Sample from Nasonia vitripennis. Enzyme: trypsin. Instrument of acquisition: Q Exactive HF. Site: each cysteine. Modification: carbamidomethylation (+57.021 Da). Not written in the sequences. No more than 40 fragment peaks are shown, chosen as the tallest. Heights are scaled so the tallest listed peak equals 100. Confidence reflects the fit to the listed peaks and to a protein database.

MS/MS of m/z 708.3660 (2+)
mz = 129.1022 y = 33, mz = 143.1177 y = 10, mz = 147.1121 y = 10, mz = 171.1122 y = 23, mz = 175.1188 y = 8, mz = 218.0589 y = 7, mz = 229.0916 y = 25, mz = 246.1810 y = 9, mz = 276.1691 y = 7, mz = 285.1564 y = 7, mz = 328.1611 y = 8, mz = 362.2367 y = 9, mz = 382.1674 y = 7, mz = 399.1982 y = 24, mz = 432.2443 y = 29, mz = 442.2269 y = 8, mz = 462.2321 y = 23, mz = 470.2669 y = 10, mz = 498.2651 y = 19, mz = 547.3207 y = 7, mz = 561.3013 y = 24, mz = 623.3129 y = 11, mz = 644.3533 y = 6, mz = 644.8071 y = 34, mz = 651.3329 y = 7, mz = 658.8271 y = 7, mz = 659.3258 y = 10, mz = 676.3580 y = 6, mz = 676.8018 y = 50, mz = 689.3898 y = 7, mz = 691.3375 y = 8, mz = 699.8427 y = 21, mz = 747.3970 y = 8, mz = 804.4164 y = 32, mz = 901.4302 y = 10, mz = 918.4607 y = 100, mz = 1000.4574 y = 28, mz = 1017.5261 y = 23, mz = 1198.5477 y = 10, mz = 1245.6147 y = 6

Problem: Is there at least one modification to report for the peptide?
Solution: None.

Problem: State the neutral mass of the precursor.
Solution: 1414.717 Da, the result of (m/z minus 1.00728) times 2.

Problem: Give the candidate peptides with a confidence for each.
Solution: VANNVNGAENASKK
Estimated probability: 0.99
Runners-up: none found

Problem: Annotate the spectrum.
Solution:
- 129.1022: y1-H2O
- 143.1177: a2
- 147.1121: y1
- 171.1122: b2
- 229.0916: internal NN
- 285.1564: b3
- 328.1611: internal NNV
- 362.2367: y3
- 382.1674: b4-NH3
- 399.1982: b4
- 470.2669: a5
- 498.2651: b5
- 547.3207: y5
- 623.3129: y12^2+
- 658.8271: y13^2+
- 659.3258: y6-NH3
- 676.3580: y6
- 699.8427: p-NH3^2+
- 747.3970: y7
- 804.4164: y8
- 901.4302: y9-NH3
- 918.4607: y9
- 1017.5261: y10
- 1245.6147: y12

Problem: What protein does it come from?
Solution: RRM domain-containing protein (A0A7M7H1Y0), residues 56 to 69.

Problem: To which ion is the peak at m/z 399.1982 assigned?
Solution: At m/z 399.1982 the ion is b4, which denotes the first 4 residues (VANN), charge 1+.